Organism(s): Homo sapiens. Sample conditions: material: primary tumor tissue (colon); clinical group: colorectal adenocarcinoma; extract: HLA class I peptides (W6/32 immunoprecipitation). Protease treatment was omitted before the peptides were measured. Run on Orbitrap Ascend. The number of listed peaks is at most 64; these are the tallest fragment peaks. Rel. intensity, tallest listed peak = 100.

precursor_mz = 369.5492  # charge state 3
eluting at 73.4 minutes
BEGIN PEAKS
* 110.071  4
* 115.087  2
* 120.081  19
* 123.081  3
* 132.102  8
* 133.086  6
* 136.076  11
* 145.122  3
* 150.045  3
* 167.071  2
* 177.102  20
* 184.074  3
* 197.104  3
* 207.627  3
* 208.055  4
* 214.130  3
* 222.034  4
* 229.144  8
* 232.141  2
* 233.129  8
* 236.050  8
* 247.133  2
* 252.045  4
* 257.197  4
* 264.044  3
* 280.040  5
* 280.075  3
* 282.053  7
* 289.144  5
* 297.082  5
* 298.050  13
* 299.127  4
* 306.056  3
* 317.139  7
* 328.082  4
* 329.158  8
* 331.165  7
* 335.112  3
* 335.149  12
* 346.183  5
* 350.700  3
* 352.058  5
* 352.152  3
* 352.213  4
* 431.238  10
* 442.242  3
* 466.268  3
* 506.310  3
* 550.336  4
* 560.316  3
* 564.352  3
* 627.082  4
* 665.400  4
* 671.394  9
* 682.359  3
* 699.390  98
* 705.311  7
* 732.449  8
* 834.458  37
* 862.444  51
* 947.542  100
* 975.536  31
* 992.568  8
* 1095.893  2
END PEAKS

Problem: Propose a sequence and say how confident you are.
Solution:
1) GRDITRYLI: 0.99

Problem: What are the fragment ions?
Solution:
132.102	y_1
564.352	y_4
665.400	y_5
214.130	b_2
329.158	b_3
442.242	b_4
699.390	b_6
975.536	b_8
197.104	b_2-NH3
682.359	b_6-NH3
671.394	a_6
947.542	a_8
136.076	Imm-Y

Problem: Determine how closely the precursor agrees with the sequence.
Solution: The theoretical value, m/z 369.5487, yields a relative error of +1.2 ppm.

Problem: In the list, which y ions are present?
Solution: y1, y4 and y5.